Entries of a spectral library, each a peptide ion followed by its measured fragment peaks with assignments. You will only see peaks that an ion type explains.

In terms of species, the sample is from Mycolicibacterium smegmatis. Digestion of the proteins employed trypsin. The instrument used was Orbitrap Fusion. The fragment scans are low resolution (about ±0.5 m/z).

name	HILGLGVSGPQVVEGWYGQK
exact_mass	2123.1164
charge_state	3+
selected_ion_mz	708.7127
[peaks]
'129.15': 54 <y1-H2O> / '136.12': 49 <imm(Y)> / '147.09': 27 <y1> / '159.11': 53 <imm(W)> / '223.19': 53 <a2> /
'251.14': 37 <b2> / '332.24': 61 <y3> / '495.24': 58 <y4> / '534.34': 41 <b5> / '591.30': 71 <b6> /
'592.32': 26 <b6 M+1> / '662.40': 23 <a7> / '690.46': 48 <b7> / '691.40': 27 <b7 M+1> / '738.42': 100 <y6> /
'739.40': 31 <y6 M+1> / '777.43': 43 <b8> / '816.48': 27 <b9-H2O> / '834.51': 51 <b9> / '835.38': 29 <b9 M+1> /
'867.47': 82 <y7> / '868.40': 29 <y7 M+1> / '966.47': 77 <y8> / '967.52': 51 <y8 M+1> / '1059.62': 54 <b11> /
'1060.76': 29 <b11 M+1> / '1065.53': 30 <y9> / '1066.56': 26 <y9 M+1>
END
How sure: 99%

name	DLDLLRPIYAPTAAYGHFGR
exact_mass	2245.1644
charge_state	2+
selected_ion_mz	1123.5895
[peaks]
'175.14': 36 <y1> / '201.25': 12 <a2> / '229.19': 11 <b2> / '232.13': 9 <y2> / '344.17': 45 <b3> /
'457.12': 13 <b4> / '573.34': 21 <y5> / '726.51': 13 <b6> / '878.52': 11 <y8> / '952.26': 100 <y17++> /
'1009.74': 17 <y18++> / '1066.38': 78 <y19++> / '1147.68': 12 <y11> / '1520.76': 9 <y14>
END
How sure: 99%